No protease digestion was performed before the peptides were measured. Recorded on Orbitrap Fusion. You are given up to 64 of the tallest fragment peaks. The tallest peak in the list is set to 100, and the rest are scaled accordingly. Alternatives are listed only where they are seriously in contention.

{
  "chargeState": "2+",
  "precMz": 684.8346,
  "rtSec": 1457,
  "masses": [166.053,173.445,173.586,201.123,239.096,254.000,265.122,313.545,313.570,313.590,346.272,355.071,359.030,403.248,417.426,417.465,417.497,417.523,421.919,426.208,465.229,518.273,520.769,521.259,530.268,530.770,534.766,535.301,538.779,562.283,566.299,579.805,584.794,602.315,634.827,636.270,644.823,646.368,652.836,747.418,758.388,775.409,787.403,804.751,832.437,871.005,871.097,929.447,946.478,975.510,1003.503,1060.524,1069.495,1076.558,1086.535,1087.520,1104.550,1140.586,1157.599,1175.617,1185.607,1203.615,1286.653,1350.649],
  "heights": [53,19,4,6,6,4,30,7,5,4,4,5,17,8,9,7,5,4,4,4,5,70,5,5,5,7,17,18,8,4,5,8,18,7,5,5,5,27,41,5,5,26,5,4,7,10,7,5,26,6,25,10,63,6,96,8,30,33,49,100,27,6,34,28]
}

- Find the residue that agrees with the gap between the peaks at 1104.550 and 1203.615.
  A gap of 99.065 fits valine (V), residue mass 99.068.

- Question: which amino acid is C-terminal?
  M, methionine.

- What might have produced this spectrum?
  RVFDKEGNGTVM[Oxidation]
Match probability: 99%

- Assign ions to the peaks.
  166.05: y1 +M[Oxidation], 265.12: y2 +V, 426.21: y8(2+), 403.25: b3 +RVF, 518.27: b4 +D, 646.37: b5 +K, 775.41: b6 +E, 832.44: b7 +G, 946.48: b8 +N, 1003.50: b9 +G, 1104.55: b10 +T, 1203.62: b11 +V, 602.32: b11(2+), 201.12: y2-CH4SO, 758.39: b6-NH3, 929.45: b8-NH3, 465.23: b8-NH3(2+), 1086.54: b10-H2O, 1087.52: b10-NH3, 1185.61: b11-H2O, 747.42: a6, 975.51: a9, 1076.56: a10, 1175.62: a11, 652.84: precursor-CH4SO(2+)

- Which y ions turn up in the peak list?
  y1, y2 and y8.

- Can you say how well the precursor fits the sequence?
  Using the theoretical m/z of 684.8325, one obtains an error of +3.1 ppm.